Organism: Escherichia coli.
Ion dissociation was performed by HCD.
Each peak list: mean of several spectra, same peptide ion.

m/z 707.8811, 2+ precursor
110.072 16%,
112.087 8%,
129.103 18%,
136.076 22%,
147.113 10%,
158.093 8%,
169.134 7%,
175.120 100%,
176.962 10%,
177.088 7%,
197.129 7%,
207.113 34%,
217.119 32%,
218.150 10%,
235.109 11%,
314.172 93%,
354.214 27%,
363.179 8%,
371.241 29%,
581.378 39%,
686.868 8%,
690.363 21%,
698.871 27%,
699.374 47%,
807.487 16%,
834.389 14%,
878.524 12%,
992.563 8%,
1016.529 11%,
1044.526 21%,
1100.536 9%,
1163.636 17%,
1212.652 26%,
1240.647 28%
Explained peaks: 112.087 is R-NH3 immonium, 136.076 is Y immonium, 158.093 is y1-NH3, 169.134 is internal PV-CO, 175.120 is y1, 197.129 is internal PV, 207.113 is a2, 235.109 is b2, 354.214 is y3-NH3, 371.241 is y3, 581.378 is y5, 699.374 is precursor-NH3++, 807.487 is y7-NH3, 834.389 is b8, 878.524 is y8-NH3, 992.563 is y9-NH3, 1016.529 is a10, 1044.526 is b10, 1163.636 is y11-NH3, 1212.652 is a12, 1240.647 is b12
Likeliest peptide: AYGNNASRPIPVR [90%]
Mods: none
Chemical formula: C61H99N21O18
Calculated monoisotopic mass: 1413.7477 Da
Intensity explained: 65%
Bond coverage: 4 of 12
Species: Escherichia coli
Order not shown by the fragments: A1-Y2, G3-R8, P9-I10, P11-V12